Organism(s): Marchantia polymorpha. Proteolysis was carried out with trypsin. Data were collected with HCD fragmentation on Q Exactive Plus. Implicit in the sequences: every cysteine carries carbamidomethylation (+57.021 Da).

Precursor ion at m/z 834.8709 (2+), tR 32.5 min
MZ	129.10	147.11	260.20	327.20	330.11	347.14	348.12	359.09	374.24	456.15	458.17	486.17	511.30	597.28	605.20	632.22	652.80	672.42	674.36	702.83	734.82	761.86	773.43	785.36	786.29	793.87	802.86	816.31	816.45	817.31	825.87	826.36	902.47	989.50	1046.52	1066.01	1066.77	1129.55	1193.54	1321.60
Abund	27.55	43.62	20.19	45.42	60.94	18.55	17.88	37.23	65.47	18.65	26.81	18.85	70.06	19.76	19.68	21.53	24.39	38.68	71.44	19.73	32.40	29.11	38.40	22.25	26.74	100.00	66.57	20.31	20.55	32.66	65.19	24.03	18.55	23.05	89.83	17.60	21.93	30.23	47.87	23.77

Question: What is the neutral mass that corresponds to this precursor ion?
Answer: 1667.727 Da, the result of (m/z minus 1.00728) times 2.

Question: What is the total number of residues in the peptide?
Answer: It contains 14 residues.

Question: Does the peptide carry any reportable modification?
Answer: Affirmative: oxidation on M3 and oxidation on M5.

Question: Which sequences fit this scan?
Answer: EAM[Oxidation]QM[Oxidation]GSEVYHNLK - very high

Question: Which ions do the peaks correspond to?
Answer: 129.10 (y1-H2O+), 147.11 (y1+), 260.20 (y2+), 330.11 (b3-H2O+), 347.14 (AM[Oxidation]Q internal), 348.12 (b3+), 374.24 (y3+), 458.17 (b4-H2O+), 511.30 (y4+), 597.28 (y10++), 605.20 (b5-H2O+), 652.80 (y11-NH3++), 674.36 (y5+), 702.83 (y12-CH4SO++), 734.82 (y12++), 773.43 (y6+), 825.87 (p-H2O++), 826.36 (p-NH3++), 902.47 (y7+), 989.50 (y8+), 1046.52 (y9+), 1193.54 (y10+), 1321.60 (y11+)